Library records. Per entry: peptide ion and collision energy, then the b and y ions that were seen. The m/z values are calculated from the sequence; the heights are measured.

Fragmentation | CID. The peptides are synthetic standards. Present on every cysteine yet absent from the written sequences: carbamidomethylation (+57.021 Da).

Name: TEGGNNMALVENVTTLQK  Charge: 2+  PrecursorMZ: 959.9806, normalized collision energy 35
275.171 : 1 <y2>
288.119 : 1 <b3>
345.140 : 1 <b4>
388.255 : 7 <y3>
459.183 : 4 <b5>
489.303 : 12 <y4>
516.290 : 1 <y9^2>
573.226 : 2 <b6>
590.351 : 25 <y5>
608.351 : 1 <y11^2>
689.419 : 8 <y6>
704.267 : 9 <b7>
730.893 : 1 <y13^2>
775.304 : 4 <b8>
787.914 : 1 <y14^2>
803.462 : 28 <y7>
816.425 : 5 <y15^2>
844.935 : 16 <y16^2>
888.388 : 15 <b9>
932.505 : 100 <y8>
987.456 : 12 <b10>
1031.573 : 81 <y9>
1116.499 : 6 <b11>
1144.657 : 63 <y10>
1215.694 : 63 <y11>
1230.542 : 2 <b12>
1329.610 : 10 <b13>
1346.735 : 20 <y12>
1430.658 : 10 <b14>
1460.778 : 9 <y13>
1531.706 : 4 <b15>
1574.821 : 2 <y14>
1631.842 : 1 <y15>
1644.790 : 5 <b16>
1688.864 : 4 <y16>
1772.848 : 8 <b17>

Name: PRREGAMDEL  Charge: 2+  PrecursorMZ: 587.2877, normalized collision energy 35
254.161 : 1 <b2>
261.145 : 3 <y2>
334.185 : 1 <b6^2>
376.171 : 1 <y3>
410.262 : 1 <b3>
457.219 : 9 <b8^2>
507.212 : 1 <y4>
521.740 : 100 <b9^2>
539.305 : 2 <b4>
578.249 : 24 <y5>
635.271 : 1 <y6>
667.363 : 1 <b6>
764.313 : 1 <y7>
798.404 : 1 <b7>
913.431 : 12 <b8>
920.414 : 1 <y8>
1042.474 : 4 <b9>

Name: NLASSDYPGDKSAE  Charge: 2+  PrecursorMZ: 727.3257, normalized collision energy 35
219.098 : 2 <y2>
228.134 : 10 <b2>
299.171 : 11 <b3>
306.130 : 2 <y3>
352.167 : 1 <y7^2>
386.203 : 5 <b4>
433.698 : 1 <y8^2>
434.225 : 6 <y4>
473.235 : 1 <b5>
491.212 : 1 <y9^2>
534.728 : 1 <y10^2>
549.251 : 3 <y5>
574.765 : 2 <b11^2>
578.244 : 1 <y11^2>
588.262 : 14 <b6>
606.273 : 5 <y6>
613.762 : 6 <y12^2>
618.281 : 4 <b12^2>
653.799 : 33 <b13^2>
670.304 : 4 <y13^2>
703.326 : 100 <y7>
751.326 : 24 <b7>
848.378 : 3 <b8>
866.389 : 23 <y8>
905.400 : 1 <b9>
981.416 : 9 <y9>
1020.427 : 6 <b10>
1068.448 : 15 <y10>
1148.522 : 6 <b11>
1155.480 : 33 <y11>
1226.517 : 26 <y12>
1235.554 : 10 <b12>
1306.591 : 12 <b13>
1339.601 : 1 <y13>

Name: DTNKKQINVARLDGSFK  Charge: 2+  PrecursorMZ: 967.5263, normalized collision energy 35
381.213 : 3 <y3>
438.235 : 42 <y4>
447.246 : 1 <y8^2>
459.220 : 4 <b4>
553.262 : 6 <y5>
556.807 : 1 <b10^2>
587.315 : 11 <b5>
610.343 : 1 <y11^2>
666.346 : 10 <y6>
674.373 : 3 <y12^2>
715.373 : 11 <b6>
738.420 : 17 <y13^2>
748.913 : 25 <b13^2>
777.423 : 6 <b14^2>
802.468 : 18 <y14^2>
820.939 : 23 <b15^2>
822.447 : 19 <y7>
828.457 : 18 <b7>
859.489 : 13 <y15^2>
893.484 : 34 <y8>
894.474 : 99 <b16^2>
910.013 : 100 <y16^2>
942.500 : 8 <b8>
992.552 : 9 <y9>
1041.569 : 8 <b9>
1106.595 : 38 <y10>
1112.606 : 6 <b10>
1219.679 : 40 <y11>
1268.707 : 9 <b11>
1347.738 : 51 <y12>
1381.791 : 14 <b12>
1475.833 : 28 <y13>
1496.818 : 76 <b13>
1553.839 : 4 <b14>
1603.928 : 1 <y14>
1640.871 : 1 <b15>
1787.940 : 1 <b16>

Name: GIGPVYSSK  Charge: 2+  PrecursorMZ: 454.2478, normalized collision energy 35
147.113 : 1 <y1>
171.113 : 18 <b2>
228.134 : 6 <b3>
234.145 : 1 <y2>
292.158 : 1 <y5^2>
321.177 : 3 <y3>
325.187 : 1 <b4>
340.684 : 11 <y6^2>
369.195 : 74 <y7^2>
424.255 : 3 <b5>
425.737 : 1 <y8^2>
484.240 : 5 <y4>
583.309 : 2 <y5>
587.319 : 2 <b6>
674.351 : 1 <b7>
680.361 : 15 <y6>
737.383 : 100 <y7>
761.383 : 1 <b8>

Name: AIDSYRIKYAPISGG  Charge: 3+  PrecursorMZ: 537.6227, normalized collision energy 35
185.128 : 5 <b2>
220.093 : 16 <y3>
300.155 : 2 <b3>
333.177 : 1 <y4>
353.680 : 1 <b6^2>
387.187 : 1 <b4>
410.222 : 1 <b7^2>
430.230 : 10 <y5>
453.258 : 1 <y9^2>
474.269 : 1 <b8^2>
501.267 : 1 <y6>
531.309 : 1 <y10^2>
550.251 : 1 <b5>
555.801 : 2 <b9^2>
591.319 : 16 <b10^2>
612.840 : 1 <y11^2>
639.846 : 3 <b11^2>
656.356 : 4 <y12^2>
664.330 : 1 <y7>
696.388 : 100 <b12^2>
706.352 : 2 <b6>
713.870 : 55 <y13^2>
739.904 : 84 <b13^2>
768.414 : 13 <b14^2>
770.412 : 1 <y14^2>
792.425 : 1 <y8>
819.436 : 3 <b7>
905.509 : 1 <y9>
947.531 : 1 <b8>
1110.594 : 1 <b9>
1181.631 : 1 <b10>

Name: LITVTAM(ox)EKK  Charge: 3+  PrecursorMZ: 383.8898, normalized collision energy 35
138.108 : 1 <y2^2>
147.113 : 1 <y1>
227.175 : 10 <b2>
275.208 : 1 <y2>
276.147 : 1 <y4^2>
328.223 : 1 <b3>
362.189 : 2 <y6^2>
404.250 : 1 <y3>
411.723 : 2 <y7^2>
427.292 : 1 <b4>
462.247 : 100 <y8^2>
502.278 : 1 <b9^2>
518.789 : 7 <y9^2>
528.339 : 1 <b5>
551.286 : 1 <y4>
622.323 : 1 <y5>
723.371 : 1 <y6>
746.412 : 1 <b7>
822.439 : 1 <y7>
875.454 : 1 <b8>
923.487 : 1 <y8>

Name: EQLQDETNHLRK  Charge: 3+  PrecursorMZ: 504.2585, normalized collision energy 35
147.113 : 1 <y1>
208.653 : 1 <y3^2>
258.108 : 2 <b2>
277.182 : 1 <y4^2>
303.214 : 1 <y2>
334.204 : 2 <y5^2>
371.193 : 1 <b3>
384.727 : 11 <y6^2>
416.298 : 2 <y3>
449.249 : 20 <y7^2>
506.762 : 34 <y8^2>
548.239 : 1 <b9^2>
553.357 : 3 <y4>
570.791 : 100 <y9^2>
604.781 : 1 <b10^2>
614.278 : 1 <b5>
627.333 : 92 <y10^2>
667.400 : 1 <y5>
682.831 : 2 <b11^2>
743.321 : 1 <b6>
768.448 : 1 <y6>
844.368 : 1 <b7>
897.490 : 1 <y7>
1208.554 : 1 <b10>

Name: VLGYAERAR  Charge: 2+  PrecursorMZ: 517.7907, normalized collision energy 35
175.119 : 31 <y1>
213.160 : 33 <b2>
246.156 : 33 <y2>
266.154 : 2 <y4^2>
270.181 : 24 <b3>
301.672 : 5 <y5^2>
383.204 : 17 <y6^2>
395.216 : 1 <b7^2>
402.257 : 83 <y3>
411.714 : 94 <y7^2>
430.735 : 1 <b8^2>
433.245 : 5 <b4>
468.257 : 100 <y8^2>
504.282 : 5 <b5>
531.300 : 13 <y4>
602.337 : 36 <y5>
633.324 : 11 <b6>
765.400 : 7 <y6>
789.425 : 28 <b7>
822.422 : 67 <y7>
860.462 : 47 <b8>
935.506 : 4 <y8>

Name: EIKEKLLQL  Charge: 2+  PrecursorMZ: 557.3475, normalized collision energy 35
243.134 : 14 <b2>
260.160 : 14 <y2>
371.229 : 4 <b3>
372.237 : 2 <y6^2>
373.245 : 9 <y3>
427.771 : 12 <b7^2>
436.284 : 41 <y7^2>
486.329 : 5 <y4>
491.800 : 42 <b8^2>
492.826 : 100 <y8^2>
500.271 : 18 <b4>
614.424 : 13 <y5>
628.366 : 4 <b5>
741.451 : 4 <b6>
743.466 : 24 <y6>
854.535 : 12 <b7>
871.561 : 16 <y7>
982.593 : 4 <b8>
984.645 : 2 <y8>

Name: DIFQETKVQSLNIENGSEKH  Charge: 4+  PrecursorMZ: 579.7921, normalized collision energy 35
167.420 : 1 <y4^3>
186.427 : 1 <y5^3>
207.111 : 1 <y3^2>
224.442 : 1 <y6^3>
229.118 : 8 <b2>
250.627 : 1 <y4^2>
267.456 : 1 <y7^3>
279.138 : 1 <y5^2>
284.172 : 1 <y2>
305.151 : 1 <y8^3>
343.165 : 1 <y9^3>
376.187 : 3 <b3>
400.680 : 1 <y7^2>
409.870 : 1 <y11^3>
413.214 : 1 <y3>
431.719 : 2 <b7^2>
504.245 : 2 <b4>
514.244 : 3 <y9^2>
545.282 : 3 <b9^2>
557.268 : 1 <y5>
570.786 : 1 <y10^2>
588.798 : 1 <b10^2>
633.288 : 3 <b5>
645.340 : 1 <b11^2>
671.311 : 2 <y6>
678.331 : 8 <y12^2>
696.683 : 100 <y18^3>
702.362 : 1 <b12^2>
721.031 : 1 <b19^3>
727.865 : 3 <y13^2>
734.336 : 2 <b6>
734.378 : 2 <y19^3>
758.904 : 1 <b13^2>
791.913 : 1 <y14^2>
800.353 : 1 <y7>
823.425 : 1 <b14^2>
842.437 : 1 <y15^2>
862.430 : 3 <b7>
880.447 : 1 <b15^2>
906.958 : 1 <y16^2>
908.957 : 1 <b16^2>
913.437 : 1 <y8>
952.473 : 1 <b17^2>
961.499 : 1 <b8>
1016.995 : 1 <b18^2>
1027.480 : 1 <y9>
1044.521 : 1 <y18^2>
1089.557 : 1 <b9>
1140.564 : 1 <y10>
1176.589 : 1 <b10>
1227.596 : 1 <y11>
1289.674 : 1 <b11>
1355.655 : 1 <y12>
1403.717 : 1 <b12>
1582.818 : 1 <y14>

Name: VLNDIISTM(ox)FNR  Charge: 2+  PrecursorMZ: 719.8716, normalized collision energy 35
213.160 : 1 <b2>
289.162 : 5 <y2>
327.203 : 3 <b3>
386.176 : 1 <y6^2>
436.230 : 13 <y3>
442.230 : 17 <b4>
499.260 : 1 <y8^2>
555.314 : 35 <b5>
583.266 : 14 <y4>
613.795 : 9 <y10^2>
668.398 : 33 <b6>
670.337 : 5 <y11^2>
684.313 : 26 <y5>
755.430 : 6 <b7>
771.345 : 100 <y6>
856.477 : 3 <b8>
884.429 : 93 <y7>
997.514 : 12 <y8>
1003.513 : 7 <b9>
1112.541 : 6 <y9>
1150.581 : 5 <b10>
1226.583 : 10 <y10>
1264.624 : 4 <b11>
1339.667 : 1 <y11>